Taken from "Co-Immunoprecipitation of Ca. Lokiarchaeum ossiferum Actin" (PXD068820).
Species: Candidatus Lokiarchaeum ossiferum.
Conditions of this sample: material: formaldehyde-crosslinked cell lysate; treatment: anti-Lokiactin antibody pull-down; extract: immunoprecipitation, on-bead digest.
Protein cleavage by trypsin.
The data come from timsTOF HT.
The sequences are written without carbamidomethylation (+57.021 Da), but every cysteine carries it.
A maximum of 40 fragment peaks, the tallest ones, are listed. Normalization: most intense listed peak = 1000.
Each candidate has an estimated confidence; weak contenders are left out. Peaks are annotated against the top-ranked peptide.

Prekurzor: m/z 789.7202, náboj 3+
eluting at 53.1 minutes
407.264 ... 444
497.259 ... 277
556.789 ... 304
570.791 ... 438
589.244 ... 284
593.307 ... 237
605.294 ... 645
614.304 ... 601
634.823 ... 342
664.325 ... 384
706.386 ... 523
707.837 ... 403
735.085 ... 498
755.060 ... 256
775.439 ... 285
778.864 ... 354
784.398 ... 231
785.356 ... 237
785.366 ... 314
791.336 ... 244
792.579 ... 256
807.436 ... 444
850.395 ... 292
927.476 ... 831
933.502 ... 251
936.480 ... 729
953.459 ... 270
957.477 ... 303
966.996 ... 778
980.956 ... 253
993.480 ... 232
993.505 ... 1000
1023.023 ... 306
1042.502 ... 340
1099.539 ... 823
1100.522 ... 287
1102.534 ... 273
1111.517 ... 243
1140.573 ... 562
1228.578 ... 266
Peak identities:
  407.264 y3 +FIK
  927.476 y7
  1042.502 y8 +D
  1099.539 y9 +G
  614.304 y10 2+ +Q
  593.307 b5
  706.386 b6 +I
  807.436 b7 +T
  936.480 b8 +E
  993.505 b9 +G
  497.259 b9 2+
  1140.573 b10 +F
  570.791 b10 2+
  634.823 b11 2+ +Q
  785.366 b14 2+ +GDE
  980.956 b17 2+ +IDY
  605.294 y10-H2O 2+
  707.837 y12-NH3 2+
  1102.534 b19-NH3 2+
Proposed sequence: VQEHVITEGFQGDEIDYFIK - 99%
PTMs: none | Precursor error: -1.8 ppm | Explained intensity: 59% | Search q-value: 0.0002 | Protein match: DNA-directed RNA polymerase subunit Rpo1C (rpo1C, A0ABY6HP60) | Protein's organism: Candidatus Lokiarchaeum | Neutral mass: 2366.139 Da | Residues whose order the peaks leave open: V1-V5, I15-Y17, F18-K20